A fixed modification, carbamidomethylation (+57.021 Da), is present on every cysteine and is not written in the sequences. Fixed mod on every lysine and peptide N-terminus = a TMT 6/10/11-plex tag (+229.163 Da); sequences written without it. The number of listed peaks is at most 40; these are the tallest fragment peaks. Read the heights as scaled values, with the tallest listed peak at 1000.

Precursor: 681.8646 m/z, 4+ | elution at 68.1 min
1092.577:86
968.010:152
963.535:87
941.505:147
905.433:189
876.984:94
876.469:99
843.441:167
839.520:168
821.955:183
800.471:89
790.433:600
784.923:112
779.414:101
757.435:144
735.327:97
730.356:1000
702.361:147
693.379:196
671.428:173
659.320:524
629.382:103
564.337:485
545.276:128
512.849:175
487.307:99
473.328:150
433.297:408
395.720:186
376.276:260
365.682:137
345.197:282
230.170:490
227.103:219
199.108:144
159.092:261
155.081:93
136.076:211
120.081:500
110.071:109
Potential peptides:
  N[Deamidated]AENAIEALKEYEPEMGK 99%
Chemical formula: C111[13C]12H197N24[15N]3O39S | Theoretical neutral mass: 2723.4296 Da | Precursor error: -0.1 ppm | Matched intensity: 74% | Order not fixed by the main ion series: A2-E3, A8-L9, Y12-E13
Labelled peaks: 376.28 y1, 433.30 y2, 564.34 y3, 693.38 y4, 790.43 y5, 395.72 y5 2+, 784.92 y9 2+, 876.98 y11 2+, 941.51 y12 2+, 345.20 b1, 545.28 b3, 659.32 b4, 730.36 b5, 843.44 b6, 757.44 b10 2+, 821.96 b11 2+, 968.01 b13 2+, 702.36 a5, 199.11 EP-CO internal, 227.10 EP internal, 487.31 KE internal, 671.43 EALK internal, 779.41 KEYE internal, 136.08 Y immonium, 230.17 cleaved tag

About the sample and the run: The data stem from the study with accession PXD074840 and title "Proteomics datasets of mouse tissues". In terms of species, the sample is from Mus musculus. Tissue lysis in RIPA, acetone precipitation, trypsin digestion, TMT11plex labelling, ZIC-HILIC glycopeptide enrichment; Vanquish Neo nanoLC, Orbitrap Exploris 240, DDA stepped HCD. Recorded for this sample: strain: C57BL/6N; sex: male and female mixed in TMT set. Protease used: trypsin. Fragmentation was carried out by HCD, with Orbitrap Exploris 240 as the instrument.